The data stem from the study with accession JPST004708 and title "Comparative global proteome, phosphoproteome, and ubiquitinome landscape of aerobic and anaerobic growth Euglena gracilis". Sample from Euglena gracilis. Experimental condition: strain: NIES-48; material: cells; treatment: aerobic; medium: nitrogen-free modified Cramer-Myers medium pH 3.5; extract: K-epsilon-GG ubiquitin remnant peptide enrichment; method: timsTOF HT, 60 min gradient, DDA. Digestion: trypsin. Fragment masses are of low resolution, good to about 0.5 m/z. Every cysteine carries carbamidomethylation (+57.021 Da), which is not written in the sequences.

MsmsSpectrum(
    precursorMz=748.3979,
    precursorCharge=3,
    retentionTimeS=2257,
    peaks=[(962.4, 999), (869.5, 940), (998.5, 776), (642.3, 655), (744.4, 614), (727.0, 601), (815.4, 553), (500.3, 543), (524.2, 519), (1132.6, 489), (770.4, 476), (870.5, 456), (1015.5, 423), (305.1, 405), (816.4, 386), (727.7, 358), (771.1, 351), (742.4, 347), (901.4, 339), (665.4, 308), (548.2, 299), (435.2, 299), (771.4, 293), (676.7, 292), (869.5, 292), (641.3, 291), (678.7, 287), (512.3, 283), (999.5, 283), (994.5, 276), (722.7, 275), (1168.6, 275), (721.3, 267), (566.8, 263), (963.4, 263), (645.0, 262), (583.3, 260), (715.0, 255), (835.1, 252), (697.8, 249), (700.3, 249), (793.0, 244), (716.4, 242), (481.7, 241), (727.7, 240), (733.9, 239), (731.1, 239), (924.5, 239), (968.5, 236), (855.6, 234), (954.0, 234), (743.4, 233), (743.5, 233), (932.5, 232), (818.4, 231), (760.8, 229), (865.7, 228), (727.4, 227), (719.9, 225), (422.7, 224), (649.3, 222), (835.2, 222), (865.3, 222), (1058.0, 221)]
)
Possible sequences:
1) NGRLAMTAM(+15.99)LGLEVQSHITGK (0.40)
2) NGRLAMTAM(+15.99)LGLEVQSHLTGK (0.40)
3) NGRLAM(+15.99)TAMLGLEVQSHITGK (0.20)
Peak annotations for the leading candidate:
- y3, 305.1
- y8++, 435.2
- b9++, 481.7
- b5, 512.3
- b11++, 566.8
- y12++, 641.3
- y6, 642.3
- y13++, 715.0
- a7, 716.4
- b7-NH3, 727.4
- precursor-H2O+++, 742.4
- b7, 744.4
- y7, 770.4
- b8, 815.4
- y8, 869.5
- b9, 962.4
- b9 M+1, 963.4
- y9, 998.5
- y9 M+1, 999.5
- b11, 1132.6
- y11, 1168.6